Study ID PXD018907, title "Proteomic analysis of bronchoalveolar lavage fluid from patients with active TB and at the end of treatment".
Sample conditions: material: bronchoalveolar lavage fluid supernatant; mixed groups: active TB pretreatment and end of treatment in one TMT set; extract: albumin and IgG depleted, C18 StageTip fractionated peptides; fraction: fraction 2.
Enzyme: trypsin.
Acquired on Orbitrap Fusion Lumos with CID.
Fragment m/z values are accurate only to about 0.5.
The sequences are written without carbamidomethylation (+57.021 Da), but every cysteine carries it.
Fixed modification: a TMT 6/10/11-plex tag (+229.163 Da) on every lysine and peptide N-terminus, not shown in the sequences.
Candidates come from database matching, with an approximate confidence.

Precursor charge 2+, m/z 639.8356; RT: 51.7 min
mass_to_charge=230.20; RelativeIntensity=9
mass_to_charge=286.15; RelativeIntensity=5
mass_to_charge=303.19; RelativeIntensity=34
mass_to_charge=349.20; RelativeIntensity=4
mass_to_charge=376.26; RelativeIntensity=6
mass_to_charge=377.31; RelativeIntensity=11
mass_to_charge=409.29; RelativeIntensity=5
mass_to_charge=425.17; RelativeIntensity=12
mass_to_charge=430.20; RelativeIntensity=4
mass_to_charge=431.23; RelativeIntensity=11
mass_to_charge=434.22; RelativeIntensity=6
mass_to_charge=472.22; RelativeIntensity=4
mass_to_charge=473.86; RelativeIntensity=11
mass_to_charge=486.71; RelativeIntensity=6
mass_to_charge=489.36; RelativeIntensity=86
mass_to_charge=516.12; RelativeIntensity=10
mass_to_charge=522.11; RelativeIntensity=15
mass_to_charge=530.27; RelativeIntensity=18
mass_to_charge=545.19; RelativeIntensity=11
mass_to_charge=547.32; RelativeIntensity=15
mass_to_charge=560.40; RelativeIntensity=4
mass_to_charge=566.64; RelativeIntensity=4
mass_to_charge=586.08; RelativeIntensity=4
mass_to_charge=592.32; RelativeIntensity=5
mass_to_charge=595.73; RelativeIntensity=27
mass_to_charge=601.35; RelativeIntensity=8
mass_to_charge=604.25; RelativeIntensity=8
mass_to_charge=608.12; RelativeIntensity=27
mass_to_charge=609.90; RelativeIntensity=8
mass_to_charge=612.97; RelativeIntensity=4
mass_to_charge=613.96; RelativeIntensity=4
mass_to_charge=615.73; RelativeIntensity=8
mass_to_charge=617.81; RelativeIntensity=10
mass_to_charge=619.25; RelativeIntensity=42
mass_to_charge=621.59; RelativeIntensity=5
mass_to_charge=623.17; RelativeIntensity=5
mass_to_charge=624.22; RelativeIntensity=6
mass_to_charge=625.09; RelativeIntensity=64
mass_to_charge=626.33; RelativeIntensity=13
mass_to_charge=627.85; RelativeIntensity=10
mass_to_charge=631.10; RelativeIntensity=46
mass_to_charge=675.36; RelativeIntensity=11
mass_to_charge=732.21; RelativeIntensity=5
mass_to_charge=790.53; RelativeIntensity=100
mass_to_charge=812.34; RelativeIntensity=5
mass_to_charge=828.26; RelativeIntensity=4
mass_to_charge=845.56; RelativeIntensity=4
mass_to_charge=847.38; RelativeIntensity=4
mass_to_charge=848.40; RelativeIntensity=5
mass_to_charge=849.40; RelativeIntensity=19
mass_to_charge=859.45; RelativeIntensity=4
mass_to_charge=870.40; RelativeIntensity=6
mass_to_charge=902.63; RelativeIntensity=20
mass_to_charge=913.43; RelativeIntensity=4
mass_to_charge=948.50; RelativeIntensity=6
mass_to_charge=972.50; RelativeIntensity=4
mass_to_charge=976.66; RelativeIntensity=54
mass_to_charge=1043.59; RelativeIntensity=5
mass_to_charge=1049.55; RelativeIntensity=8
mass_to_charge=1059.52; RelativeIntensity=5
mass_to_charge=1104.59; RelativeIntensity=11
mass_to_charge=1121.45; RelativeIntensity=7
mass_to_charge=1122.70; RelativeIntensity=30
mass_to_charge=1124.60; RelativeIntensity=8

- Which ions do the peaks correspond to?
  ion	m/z
y(2)	303.19
y(4)	489.36
y(5)	604.25
y(7)	845.56
y(8)	902.63
b(1)	377.31
b(2)	434.22
b(3)	547.32
b(4)	675.36
b(5)	790.53
b(6)	847.38
b(7)	976.66
b(8)	1104.59
y(2)-NH3	286.15
y(4)-NH3	472.22
a(1)	349.20
p-H2O 2+	631.10

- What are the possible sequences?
  FGIQDGEQR (confident, 99%)